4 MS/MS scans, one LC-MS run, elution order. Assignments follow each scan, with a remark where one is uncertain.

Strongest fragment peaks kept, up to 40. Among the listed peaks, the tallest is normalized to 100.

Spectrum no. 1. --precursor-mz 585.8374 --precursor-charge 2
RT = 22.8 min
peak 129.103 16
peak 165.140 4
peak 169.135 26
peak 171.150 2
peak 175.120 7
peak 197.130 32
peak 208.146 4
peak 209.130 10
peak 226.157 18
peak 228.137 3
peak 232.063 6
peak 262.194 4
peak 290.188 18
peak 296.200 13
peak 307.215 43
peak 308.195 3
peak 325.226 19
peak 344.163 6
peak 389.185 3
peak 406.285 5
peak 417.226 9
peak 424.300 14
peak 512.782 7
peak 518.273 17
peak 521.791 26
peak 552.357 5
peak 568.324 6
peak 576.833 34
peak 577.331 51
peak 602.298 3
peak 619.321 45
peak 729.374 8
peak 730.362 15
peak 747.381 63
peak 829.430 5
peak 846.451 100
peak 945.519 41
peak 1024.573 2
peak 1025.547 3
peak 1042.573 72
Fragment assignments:
* 846.451 = y8
* 1042.573 = y10
* 747.381 = y7
* 577.331 = prec-NH3^2
* 619.321 = y6
* 307.215 = b3-H2O
* 945.519 = y9
* 576.833 = prec-H2O^2
* 197.130 = internal PV
* 521.791 = y10^2
* 169.135 = internal PV-CO
* 325.226 = b3
* 226.157 = b2
* 518.273 = y5
* 424.300 = b4
* 296.200 = internal PVV
* 209.130 = b2-NH3
* 417.226 = y4
* 729.374 = y7-H2O
* 175.120 = y1
* 512.782 = y10-H2O^2
* 406.285 = b4-H2O
* 829.430 = y8-NH3
* 552.357 = b5
* 208.146 = b2-H2O
* 602.298 = y6-NH3
* 228.137 = internal VQ
* 1025.547 = y10-NH3
Candidates, best first:
#1 KPVVQTTGNAR (firm, 99%)
Mods: none
Formula: C49H87N17O16
Precursor error: +7.3 ppm
Share of listed intensity explained: 89%

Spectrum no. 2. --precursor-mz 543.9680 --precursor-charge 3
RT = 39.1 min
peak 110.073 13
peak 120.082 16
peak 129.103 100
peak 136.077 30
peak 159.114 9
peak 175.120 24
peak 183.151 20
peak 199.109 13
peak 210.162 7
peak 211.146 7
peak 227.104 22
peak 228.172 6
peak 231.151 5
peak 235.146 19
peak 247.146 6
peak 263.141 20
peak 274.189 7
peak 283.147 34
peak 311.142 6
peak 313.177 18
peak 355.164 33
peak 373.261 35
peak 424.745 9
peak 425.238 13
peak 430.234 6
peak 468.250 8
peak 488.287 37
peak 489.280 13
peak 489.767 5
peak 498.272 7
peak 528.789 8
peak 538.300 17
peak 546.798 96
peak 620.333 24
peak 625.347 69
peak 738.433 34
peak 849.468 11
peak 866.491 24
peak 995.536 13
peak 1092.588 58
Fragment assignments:
* 546.798 = y9^2
* 625.347 = y5
* 1092.588 = y9
* 488.287 = y4
* 373.261 = y3
* 283.147 = internal YF-CO
* 738.433 = y6
* 355.164 = internal PEQ
* 136.077 = immonium Y
* 866.491 = y7
* 175.120 = y1
* 620.333 = y10^2
* 227.104 = internal PE
* 263.141 = internal VY
* 235.146 = internal VY-CO
* 313.177 = y5^2
* 120.082 = immonium F
* 995.536 = y8
* 199.109 = internal PE-CO
* 425.238 = y7-NH3^2
* 110.073 = immonium H
* 849.468 = y7-NH3
* 424.745 = y7-H2O^2
* 468.250 = internal PEQI
* 210.162 = b2-H2O
* 211.146 = b2-NH3
* 274.189 = y2
* 498.272 = y8^2
* 228.172 = b2
* 311.142 = internal YF
Candidates, best first:
#1 KVYFPEQIHDVVR (firm, 99%)
Mods: none
Formula: C76H116N20O20
Precursor error: +9.0 ppm
Share of listed intensity explained: 79%

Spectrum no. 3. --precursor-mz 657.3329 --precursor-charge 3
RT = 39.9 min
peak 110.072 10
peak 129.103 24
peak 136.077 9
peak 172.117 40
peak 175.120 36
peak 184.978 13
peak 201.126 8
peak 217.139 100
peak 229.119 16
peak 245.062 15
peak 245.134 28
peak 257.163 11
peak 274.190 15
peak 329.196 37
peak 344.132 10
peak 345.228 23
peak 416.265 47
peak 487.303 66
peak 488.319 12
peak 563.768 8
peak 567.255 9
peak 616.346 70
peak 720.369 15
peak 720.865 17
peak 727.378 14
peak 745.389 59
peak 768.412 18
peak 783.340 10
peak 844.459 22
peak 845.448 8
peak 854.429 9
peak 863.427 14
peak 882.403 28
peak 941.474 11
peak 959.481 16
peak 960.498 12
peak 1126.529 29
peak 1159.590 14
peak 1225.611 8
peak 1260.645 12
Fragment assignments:
* 217.139 = a2
* 616.346 = y6
* 487.303 = y5
* 745.389 = y7
* 416.265 = y4
* 175.120 = y1
* 1126.529 = b10
* 245.134 = b2
* 345.228 = y3
* 844.459 = y8
* 959.481 = y9
* 229.119 = internal LD
* 274.190 = y2
* 863.427 = y16^2
* 727.378 = y7-H2O
* 1260.645 = y12
* 941.474 = y9-H2O
* 257.163 = y2-NH3
* 110.072 = immonium H
* 854.429 = y16-H2O^2
* 563.768 = b10^2
* 201.126 = internal SL
Candidates, best first:
#1 MIVN[+0.9840]NHTSLDVEEAAAVR (tentative, 55%)
#2 MIVNN[+0.9840]HTSLDVEEAAAVR (tentative, 40%)

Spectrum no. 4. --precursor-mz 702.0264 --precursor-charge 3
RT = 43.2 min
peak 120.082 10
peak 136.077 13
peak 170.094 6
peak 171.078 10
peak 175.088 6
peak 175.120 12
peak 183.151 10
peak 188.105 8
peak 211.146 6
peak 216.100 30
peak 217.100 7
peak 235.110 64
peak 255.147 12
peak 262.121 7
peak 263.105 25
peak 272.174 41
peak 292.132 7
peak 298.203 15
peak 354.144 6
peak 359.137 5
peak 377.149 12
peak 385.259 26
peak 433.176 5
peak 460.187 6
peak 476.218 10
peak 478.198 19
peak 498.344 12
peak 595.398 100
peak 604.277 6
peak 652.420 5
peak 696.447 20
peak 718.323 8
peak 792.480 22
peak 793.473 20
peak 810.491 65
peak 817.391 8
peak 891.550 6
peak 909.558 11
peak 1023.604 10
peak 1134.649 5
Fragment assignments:
* 595.398 = y5
* 810.491 = y7
* 235.110 = a2
* 272.174 = y2
* 216.100 = internal NT
* 385.259 = y3
* 263.105 = b2
* 792.480 = y7-H2O
* 696.447 = y6
* 478.198 = b4
* 298.203 = y5^2
* 136.077 = immonium Y
* 377.149 = b3
* 255.147 = y2-NH3
* 175.120 = y1
* 498.344 = y4
* 909.558 = y8
* 1023.604 = y9
* 476.218 = internal PSYQ
* 120.082 = immonium F
* 183.151 = internal PI-CO
* 718.323 = internal PSYQQN
* 188.105 = internal NT-CO
* 262.121 = internal FN
* 292.132 = internal YQ
* 460.187 = b4-H2O
* 211.146 = internal PI
* 604.277 = internal PSYQQ
* 891.550 = y8-H2O
* 359.137 = b3-H2O
Candidates, best first:
#1 DFNTPSYQQNVNTPILPR (firm, 99%)
Mods: none
Formula: C93H142N26O30
Precursor error: +9.0 ppm
Share of listed intensity explained: 88%

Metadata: In terms of species, the sample is from Homo sapiens. Acquired with HCD fragmentation.